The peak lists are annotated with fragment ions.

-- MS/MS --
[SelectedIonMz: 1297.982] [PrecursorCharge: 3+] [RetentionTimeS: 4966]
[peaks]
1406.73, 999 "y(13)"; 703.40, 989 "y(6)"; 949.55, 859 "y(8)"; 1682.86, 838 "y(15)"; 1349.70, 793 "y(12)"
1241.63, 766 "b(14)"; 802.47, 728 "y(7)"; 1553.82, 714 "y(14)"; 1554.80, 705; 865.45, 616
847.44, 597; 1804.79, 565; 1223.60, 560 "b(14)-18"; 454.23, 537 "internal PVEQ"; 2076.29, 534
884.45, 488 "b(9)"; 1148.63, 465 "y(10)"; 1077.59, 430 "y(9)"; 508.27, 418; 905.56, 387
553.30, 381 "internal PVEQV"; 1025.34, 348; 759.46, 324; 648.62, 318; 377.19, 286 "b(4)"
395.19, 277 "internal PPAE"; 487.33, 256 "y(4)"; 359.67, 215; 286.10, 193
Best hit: ASAFPPAEIGGATAPVEQVTESVEFGNSAQFVSEQIVK
How sure: 0.90
Mods: none; Formula: C173H267N43O59; Calculated monoisotopic mass: 3890.9214 Da; Share of listed intensity explained: 67%; Backbone bonds with an ion: 13 of 37; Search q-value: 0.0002; Order not shown by the fragments: A1-F4, P5-I9, G10-A14, P15-V23, N27-S28, S33-E34, Q35-K38

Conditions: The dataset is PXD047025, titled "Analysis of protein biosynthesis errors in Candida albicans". Taxon: Candida albicans. The sample: strain: T0; genotype: wild type; material: cells; medium: YPD; time: exponential phase (OD 1.0-1.5). Digestion protease: trypsin. The spectra were recorded on Q Exactive.